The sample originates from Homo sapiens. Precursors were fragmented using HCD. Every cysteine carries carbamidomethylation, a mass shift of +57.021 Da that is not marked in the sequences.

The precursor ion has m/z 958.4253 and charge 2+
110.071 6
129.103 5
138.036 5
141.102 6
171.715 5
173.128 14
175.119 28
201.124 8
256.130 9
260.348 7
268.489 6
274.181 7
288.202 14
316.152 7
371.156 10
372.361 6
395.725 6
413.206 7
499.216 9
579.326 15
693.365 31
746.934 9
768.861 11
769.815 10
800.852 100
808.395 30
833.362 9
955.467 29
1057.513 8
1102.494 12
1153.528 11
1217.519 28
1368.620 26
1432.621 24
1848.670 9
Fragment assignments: 173.128 (a2), 175.119 (y1), 201.124 (b2), 256.130 (internal-PAS), 288.202 (y2), 316.152 (b3), 371.156 (internal-DPAS), 413.206 (b4), 499.216 (internal-PASQD), 579.326 (y5), 693.365 (y6), 768.861 (y14-64^2+), 800.852 (y14^2+), 808.395 (y7), 955.467 (y8), 1102.494 (y9), 1153.528 (y10-64), 1217.519 (y10), 1368.620 (y12-64), 1432.621 (y12)
First choice: SLDPASQDM[Oxidation]FDNGSFLR, 99%
Mods: oxidation on M9
Precursor error: -3.0 ppm
Intensity explained: 80%
Bond coverage: 12 of 16
Observed mass: 1914.836 Da
Residues the ladder does not order: S1-L2, S6-Q7, G13-F15